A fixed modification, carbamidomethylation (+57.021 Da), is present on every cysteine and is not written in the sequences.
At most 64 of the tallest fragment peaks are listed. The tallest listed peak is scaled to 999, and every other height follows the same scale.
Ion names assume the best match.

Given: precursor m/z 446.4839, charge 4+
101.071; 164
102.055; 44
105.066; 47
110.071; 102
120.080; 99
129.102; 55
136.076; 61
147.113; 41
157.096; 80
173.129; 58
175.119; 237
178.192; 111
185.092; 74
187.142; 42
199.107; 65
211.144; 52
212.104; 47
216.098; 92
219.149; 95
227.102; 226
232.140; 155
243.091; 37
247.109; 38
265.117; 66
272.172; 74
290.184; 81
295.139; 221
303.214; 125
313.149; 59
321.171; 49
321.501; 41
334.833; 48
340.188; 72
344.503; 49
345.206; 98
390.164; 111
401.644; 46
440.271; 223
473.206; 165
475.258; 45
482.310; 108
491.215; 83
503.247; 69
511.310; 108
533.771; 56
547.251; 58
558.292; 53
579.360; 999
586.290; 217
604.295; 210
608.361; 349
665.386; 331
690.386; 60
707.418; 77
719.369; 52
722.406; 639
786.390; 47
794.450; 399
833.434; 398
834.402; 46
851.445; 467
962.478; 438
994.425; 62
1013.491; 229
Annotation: 175.119 -> y1 +R, 303.214 -> y2 +K, 440.271 -> y3 +H, 511.310 -> y4 +A, 608.361 -> y5 +P, 665.386 -> y6 +G, 722.406 -> y7 +G, 851.445 -> y8 +E, 533.771 -> y10^2+ +SQ, 211.144 -> b2 +LP, 340.188 -> b3 +E, 503.247 -> b4 +Y, 604.295 -> b5 +T, 833.434 -> y8-18, 962.478 -> y9-17, 586.290 -> b5-18, 786.390 -> b7-18, 475.258 -> a4, 199.107 -> PE-28 internal, 212.104 -> GGP internal, 216.098 -> SQ internal, 227.102 -> PE internal, 247.109 -> YT-18 internal, 265.117 -> YT internal, 390.164 -> PEY internal, 491.215 -> PEYT internal, 101.071 -> immonium Q, 102.055 -> immonium E, 110.071 -> immonium H, 136.076 -> immonium Y
Peptide call: LPEYTLSQEGGPAHKR
Reliability: 99%
Error: +0.3 ppm | Matched intensity: 57% | Bonds covered: 13 of 15 | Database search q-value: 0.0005 | Measured neutral mass: 1781.906 Da | Stretches of unproven order: L1-P2, S7-Q8

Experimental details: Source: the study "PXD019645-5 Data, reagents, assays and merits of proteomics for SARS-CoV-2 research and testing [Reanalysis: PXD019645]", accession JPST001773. Digested with trypsin. Instrument used: Orbitrap Fusion Lumos.